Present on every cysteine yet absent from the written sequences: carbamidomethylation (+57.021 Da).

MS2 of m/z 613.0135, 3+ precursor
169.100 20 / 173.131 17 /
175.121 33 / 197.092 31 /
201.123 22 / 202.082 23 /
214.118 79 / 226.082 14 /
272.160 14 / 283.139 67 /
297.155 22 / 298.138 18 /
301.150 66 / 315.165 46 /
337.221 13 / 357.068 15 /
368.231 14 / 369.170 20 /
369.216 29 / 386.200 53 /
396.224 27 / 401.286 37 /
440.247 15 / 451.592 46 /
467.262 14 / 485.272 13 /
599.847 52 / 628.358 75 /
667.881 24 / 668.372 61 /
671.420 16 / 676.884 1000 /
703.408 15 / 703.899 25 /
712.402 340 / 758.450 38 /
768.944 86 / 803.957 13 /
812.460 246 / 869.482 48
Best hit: VNSLAPGPISGTEGLRRL
Chance of being right: 90%
Modifications: none; Monoisotopic mass: 1836.0217 Da; Error: -1.7 ppm; Explained intensity: 86%; Bonds covered: 7 of 17; From protein: Peroxisomal 2,4-dienoyl-CoA reductase [(3E)-enoyl-CoA-producing] (DECR2, Q9NUI1); Protein's organism: Homo sapiens; Precursor neutral mass: 1836.019 Da; Residues whose order the peaks leave open: P8-L18
What each peak is: 197.092 = b2-NH3; 201.123 = SL internal; 202.082 = NS internal; 214.118 = b2; 272.160 = SLA internal; 283.139 = b3-H2O; 297.155 = NSL-H2O internal; 301.150 = b3; 315.165 = NSL internal; 386.200 = NSLA internal; 396.224 = b4-H2O; 467.262 = b5-H2O; 485.272 = b5; 599.847 = y11++; 628.358 = y12++; 667.881 = y13-H2O++; 668.372 = y13-NH3++; 676.884 = y13++; 712.402 = y14++; 768.944 = y15++; 812.460 = y16++; 869.482 = y17++

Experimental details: Organism of origin: Homo sapiens. Fragmentation technique: HCD.